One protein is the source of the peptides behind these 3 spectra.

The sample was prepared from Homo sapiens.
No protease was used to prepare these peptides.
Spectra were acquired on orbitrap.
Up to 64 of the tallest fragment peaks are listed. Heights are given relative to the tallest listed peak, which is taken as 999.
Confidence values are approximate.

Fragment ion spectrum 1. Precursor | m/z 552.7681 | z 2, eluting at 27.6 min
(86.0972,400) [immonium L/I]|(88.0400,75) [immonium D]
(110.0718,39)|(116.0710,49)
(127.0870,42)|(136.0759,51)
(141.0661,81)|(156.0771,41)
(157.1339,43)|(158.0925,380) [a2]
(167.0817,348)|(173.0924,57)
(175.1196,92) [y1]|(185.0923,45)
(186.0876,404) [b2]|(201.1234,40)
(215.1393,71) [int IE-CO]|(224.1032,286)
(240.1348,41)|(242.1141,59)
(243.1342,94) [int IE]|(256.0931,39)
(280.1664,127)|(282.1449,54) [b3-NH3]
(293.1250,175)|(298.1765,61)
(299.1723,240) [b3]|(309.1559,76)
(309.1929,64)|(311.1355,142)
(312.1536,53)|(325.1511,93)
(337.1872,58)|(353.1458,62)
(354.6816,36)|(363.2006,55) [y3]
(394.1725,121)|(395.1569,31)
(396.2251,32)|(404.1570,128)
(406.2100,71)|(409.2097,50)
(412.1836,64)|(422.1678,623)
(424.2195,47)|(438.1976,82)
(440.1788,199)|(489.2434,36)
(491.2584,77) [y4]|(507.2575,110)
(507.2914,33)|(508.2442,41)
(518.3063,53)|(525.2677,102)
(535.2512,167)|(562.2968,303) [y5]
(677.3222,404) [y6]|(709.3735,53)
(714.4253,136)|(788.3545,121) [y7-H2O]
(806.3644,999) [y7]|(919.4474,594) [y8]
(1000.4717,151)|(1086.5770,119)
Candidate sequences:
#1 NAIEDAQSTR (prob. 99%)

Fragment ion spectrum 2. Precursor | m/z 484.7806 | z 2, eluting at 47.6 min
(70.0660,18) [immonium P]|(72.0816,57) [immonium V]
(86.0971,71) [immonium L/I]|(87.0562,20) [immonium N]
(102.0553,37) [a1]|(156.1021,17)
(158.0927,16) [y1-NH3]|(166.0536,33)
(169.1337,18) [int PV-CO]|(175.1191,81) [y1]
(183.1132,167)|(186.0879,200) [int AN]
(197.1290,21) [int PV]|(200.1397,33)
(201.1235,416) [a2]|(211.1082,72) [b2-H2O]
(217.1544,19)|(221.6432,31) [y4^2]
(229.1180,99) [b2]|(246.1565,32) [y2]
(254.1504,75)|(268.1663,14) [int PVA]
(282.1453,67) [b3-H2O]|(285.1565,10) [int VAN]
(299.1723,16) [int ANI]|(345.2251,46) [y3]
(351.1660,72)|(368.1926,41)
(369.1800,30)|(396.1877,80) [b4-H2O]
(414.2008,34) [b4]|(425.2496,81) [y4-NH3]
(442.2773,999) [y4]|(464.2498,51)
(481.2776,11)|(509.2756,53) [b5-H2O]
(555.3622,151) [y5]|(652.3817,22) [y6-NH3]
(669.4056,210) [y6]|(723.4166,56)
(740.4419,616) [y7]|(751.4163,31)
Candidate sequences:
#1 EVANIPVAR (prob. 99%)

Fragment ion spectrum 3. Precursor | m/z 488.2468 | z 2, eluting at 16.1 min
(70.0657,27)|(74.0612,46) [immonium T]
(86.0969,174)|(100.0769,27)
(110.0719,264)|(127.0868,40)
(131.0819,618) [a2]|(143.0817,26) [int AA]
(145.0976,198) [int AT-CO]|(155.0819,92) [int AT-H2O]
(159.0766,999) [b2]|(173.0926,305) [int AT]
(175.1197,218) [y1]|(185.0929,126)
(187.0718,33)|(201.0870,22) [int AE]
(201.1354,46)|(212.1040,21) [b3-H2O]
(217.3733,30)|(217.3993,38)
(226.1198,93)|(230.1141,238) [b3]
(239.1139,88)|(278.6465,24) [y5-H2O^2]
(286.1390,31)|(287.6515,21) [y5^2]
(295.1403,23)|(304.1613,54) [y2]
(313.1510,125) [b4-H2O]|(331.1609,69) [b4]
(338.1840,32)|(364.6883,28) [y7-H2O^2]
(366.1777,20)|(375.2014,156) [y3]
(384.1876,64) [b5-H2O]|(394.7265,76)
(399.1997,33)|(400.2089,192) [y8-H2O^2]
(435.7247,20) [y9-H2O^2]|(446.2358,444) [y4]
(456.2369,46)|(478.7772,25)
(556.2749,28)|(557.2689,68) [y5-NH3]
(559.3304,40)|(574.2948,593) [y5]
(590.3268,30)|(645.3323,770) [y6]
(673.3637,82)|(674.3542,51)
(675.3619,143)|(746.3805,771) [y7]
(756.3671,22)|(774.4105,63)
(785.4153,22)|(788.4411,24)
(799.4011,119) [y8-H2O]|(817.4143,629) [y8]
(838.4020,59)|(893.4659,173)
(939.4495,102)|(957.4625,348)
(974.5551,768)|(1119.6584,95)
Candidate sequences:
#1 SAATAQAAER (prob. 99%)

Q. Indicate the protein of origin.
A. Intermembrane lipid transfer protein VPS13C (VPS13C, Q709C8).